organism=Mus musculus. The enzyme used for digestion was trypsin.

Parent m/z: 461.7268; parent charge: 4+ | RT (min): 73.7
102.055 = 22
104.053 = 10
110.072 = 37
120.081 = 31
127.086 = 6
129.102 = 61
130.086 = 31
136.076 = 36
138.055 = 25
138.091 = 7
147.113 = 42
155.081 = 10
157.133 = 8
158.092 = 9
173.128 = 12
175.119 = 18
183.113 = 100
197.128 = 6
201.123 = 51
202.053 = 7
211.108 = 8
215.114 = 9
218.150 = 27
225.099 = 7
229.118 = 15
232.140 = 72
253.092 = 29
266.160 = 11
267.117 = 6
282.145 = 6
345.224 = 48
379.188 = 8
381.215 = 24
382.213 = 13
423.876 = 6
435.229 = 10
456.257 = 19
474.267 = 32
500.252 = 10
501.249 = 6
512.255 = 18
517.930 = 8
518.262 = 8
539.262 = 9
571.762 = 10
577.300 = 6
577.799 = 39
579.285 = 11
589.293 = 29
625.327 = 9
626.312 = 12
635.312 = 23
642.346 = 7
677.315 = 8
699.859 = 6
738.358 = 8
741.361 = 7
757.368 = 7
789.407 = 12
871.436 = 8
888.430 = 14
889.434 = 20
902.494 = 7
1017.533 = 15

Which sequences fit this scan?
EVAM(+15.99)DDHKLSLDELGR
Assignment confidence: confident

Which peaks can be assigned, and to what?
175.119 (y1); 232.140 (y2); 345.224 (y3); 474.267 (y4); 589.293 (y5); 789.407 (y7); 902.494 (y8); 539.262 (y14+++); 229.118 (b2); 571.762 (b10++); 158.092 (y1-NH3); 215.114 (y2-NH3); 456.257 (y4-H2O); 211.108 (b2-H2O); 282.145 (b3-H2O); 102.055 (a1); 201.123 (a2); 104.053 (M immonium); 110.072 (H immonium)

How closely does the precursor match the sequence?
Calc. m/z 461.7268, error 0.0 ppm.

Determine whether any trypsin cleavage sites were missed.
The peptide has 1, after K8.

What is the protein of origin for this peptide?
Sodium/potassium-transporting ATPase subunit alpha-2 (Atp1a2, Q6PIE5), residues 36 to 51.